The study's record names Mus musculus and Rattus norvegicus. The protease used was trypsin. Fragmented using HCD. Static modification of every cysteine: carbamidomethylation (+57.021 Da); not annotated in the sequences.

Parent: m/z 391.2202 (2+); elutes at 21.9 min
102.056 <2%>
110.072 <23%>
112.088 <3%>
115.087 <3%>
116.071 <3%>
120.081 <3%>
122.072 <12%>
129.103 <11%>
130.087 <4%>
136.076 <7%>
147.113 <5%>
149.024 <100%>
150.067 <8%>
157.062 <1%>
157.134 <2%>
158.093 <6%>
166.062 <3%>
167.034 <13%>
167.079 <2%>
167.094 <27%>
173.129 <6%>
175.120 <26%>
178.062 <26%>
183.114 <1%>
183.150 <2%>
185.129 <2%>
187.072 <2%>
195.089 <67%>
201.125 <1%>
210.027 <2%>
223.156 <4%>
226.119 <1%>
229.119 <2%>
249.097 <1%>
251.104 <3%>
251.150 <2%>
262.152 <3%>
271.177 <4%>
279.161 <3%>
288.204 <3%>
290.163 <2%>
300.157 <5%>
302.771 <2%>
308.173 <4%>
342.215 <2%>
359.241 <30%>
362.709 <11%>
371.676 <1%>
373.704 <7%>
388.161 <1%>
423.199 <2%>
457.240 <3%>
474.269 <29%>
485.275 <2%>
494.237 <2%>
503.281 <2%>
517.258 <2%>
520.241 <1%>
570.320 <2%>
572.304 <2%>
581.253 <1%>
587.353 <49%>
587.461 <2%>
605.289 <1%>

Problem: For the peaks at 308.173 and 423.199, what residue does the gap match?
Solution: The gap is 115.026, which matches aspartate (D), residue mass 115.027.

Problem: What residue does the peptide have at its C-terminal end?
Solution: Residue: arginine (R).

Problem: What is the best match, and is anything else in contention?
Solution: GHIDALR
Estimated probability: 99%

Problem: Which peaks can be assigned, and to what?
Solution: y1+ at 175.120; y2+ at 288.204; y3+ at 359.241; y4+ at 474.269; y5+ at 587.353; y6++ at 362.709; b2+ at 195.089; b3+ at 308.173; b4+ at 423.199; b5+ at 494.237; y1-NH3+ at 158.093; y2-NH3+ at 271.177; y3-NH3+ at 342.215; y4-NH3+ at 457.240; b3-H2O+ at 290.163; a2+ at 167.094; int AL-CO at 157.134; int AL at 185.129; int DA at 187.072; int ID-CO at 201.125; int HI-CO at 223.156; int ID at 229.119; int HI at 251.150; int IDA at 300.157; Imm-H at 110.072; Imm-R-NH3 at 112.088

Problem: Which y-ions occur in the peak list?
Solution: y1, y2, y3, y4, y5 and y6.

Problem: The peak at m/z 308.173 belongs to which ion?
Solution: The peak at m/z 308.173 belongs to b3+, i.e. the first 3 residues (GHI), charge 1+.

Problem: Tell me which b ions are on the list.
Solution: b2, b3, b4 and b5.